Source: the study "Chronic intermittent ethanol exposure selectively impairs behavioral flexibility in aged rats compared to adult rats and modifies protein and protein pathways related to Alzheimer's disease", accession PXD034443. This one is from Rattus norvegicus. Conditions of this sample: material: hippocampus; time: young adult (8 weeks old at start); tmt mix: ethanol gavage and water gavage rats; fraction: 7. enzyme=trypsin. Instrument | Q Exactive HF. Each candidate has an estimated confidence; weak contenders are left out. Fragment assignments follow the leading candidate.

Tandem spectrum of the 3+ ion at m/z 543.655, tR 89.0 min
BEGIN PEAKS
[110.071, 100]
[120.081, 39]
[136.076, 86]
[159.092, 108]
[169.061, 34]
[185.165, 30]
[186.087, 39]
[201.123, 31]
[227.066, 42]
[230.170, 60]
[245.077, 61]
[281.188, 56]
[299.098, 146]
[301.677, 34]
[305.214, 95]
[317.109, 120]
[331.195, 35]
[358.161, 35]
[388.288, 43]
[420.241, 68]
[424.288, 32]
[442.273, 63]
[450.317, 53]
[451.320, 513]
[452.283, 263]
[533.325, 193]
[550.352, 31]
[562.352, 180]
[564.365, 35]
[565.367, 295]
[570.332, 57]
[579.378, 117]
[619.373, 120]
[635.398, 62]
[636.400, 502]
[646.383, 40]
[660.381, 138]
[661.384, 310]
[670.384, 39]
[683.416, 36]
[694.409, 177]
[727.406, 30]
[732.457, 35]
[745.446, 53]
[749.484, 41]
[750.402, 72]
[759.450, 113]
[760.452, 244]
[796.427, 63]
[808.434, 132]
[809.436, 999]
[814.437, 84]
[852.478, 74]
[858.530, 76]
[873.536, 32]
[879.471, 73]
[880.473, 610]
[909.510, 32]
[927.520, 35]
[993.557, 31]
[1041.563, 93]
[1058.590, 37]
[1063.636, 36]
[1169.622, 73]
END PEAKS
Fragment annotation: b(4) = 809.436, b(5) = 880.473, y(1) = 451.320, y(3) = 636.400, b(2) = 565.367, b(1) = 452.283, y(2)-17 = 562.352, b(3) = 694.409, y(3)-17 = 619.373, y(2) = 579.378, intact tag = 305.214, a(5) = 852.478, internal ED = 245.077, internal ED-18 = 227.066, y(4) = 749.484, internal GQ = 186.087, immonium F = 120.081, y(4)-17 = 732.457, internal LED = 358.161, a(1) = 424.288, b(6) = 993.557
Best candidate: (+304.21)-FLEDALGQK(+304.21)
Certainty: 0.99
Alternative assignments: none
Mods: a TMTpro tag on the N-terminus and a TMTpro tag on K9; Bonds covered: 8 of 8; Source protein: Rho family-interacting cell polarization regulator 1 (Ripor1, Q4FZU8); Protein positions: 1013-1021; Taxon: Rattus norvegicus; Observed mass: 1627.943 Da